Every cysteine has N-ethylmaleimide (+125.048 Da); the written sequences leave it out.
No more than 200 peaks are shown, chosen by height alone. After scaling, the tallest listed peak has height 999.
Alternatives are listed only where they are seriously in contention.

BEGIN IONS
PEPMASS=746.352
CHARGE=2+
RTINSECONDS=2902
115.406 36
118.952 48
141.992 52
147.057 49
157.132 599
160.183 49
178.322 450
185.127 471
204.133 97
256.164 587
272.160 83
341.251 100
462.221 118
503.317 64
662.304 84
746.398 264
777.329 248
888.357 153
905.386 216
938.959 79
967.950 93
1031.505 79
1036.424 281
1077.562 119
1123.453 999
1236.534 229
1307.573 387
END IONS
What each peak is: a2 = 157.132 | b2 = 185.127 | y2 = 204.133 | b3 = 256.164 | int ALS = 272.160 | y4 = 462.221 | y6 = 662.304 | y7 = 777.329 | y8-NH3 = 888.357 | y8 = 905.386 | y9 = 1036.424 | y10 = 1123.453 | y11 = 1236.534 | y12 = 1307.573
Rank 1: AIALSMQDAEEEGK
Conf.: confident, 99%
Could also be: none
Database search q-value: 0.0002

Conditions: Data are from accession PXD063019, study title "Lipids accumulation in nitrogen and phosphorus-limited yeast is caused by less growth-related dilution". The study's record names Yarrowia lipolytica and Rhodotorula toruloides. The sample: strain: IFO0880; material: cells; method: label-free data-dependent acquisition, Orbitrap Fusion Lumos. Proteolysis: trypsin. The fragmentation method was HCD.